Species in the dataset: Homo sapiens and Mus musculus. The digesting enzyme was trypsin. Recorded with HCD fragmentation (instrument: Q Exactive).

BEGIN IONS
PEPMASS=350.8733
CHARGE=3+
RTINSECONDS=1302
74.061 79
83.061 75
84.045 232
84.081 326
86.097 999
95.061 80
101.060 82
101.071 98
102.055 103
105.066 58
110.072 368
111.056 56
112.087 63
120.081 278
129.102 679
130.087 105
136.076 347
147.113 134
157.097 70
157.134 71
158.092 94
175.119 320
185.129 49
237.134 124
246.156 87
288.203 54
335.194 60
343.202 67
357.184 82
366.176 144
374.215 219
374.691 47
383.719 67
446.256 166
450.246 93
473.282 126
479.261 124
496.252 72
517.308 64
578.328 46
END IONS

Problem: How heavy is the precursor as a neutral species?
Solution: 1049.598 Da, obtained as 3 × (m/z − 1.00728).

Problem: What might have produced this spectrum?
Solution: VHELVVQAR
Est. probability: 0.99
Close rivals: -

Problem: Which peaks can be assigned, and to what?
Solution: imm. E-H2O (84.05), imm. L/I (86.10), imm. Q (101.07), imm. E (102.06), imm. H (110.07), imm. R-NH3 (112.09), y1-NH3 (158.09), y1 (175.12), b2 (237.13), y2 (246.16), y3-NH3 (357.18), b3 (366.18), y3 (374.22), y4 (473.28), b4 (479.26), b5 (578.33)

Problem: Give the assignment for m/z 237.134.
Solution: The identity of the m/z 237.134 peak is b2: the first 2 residues (VH), charge 1+.

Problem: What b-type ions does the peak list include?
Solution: b2, b3, b4 and b5.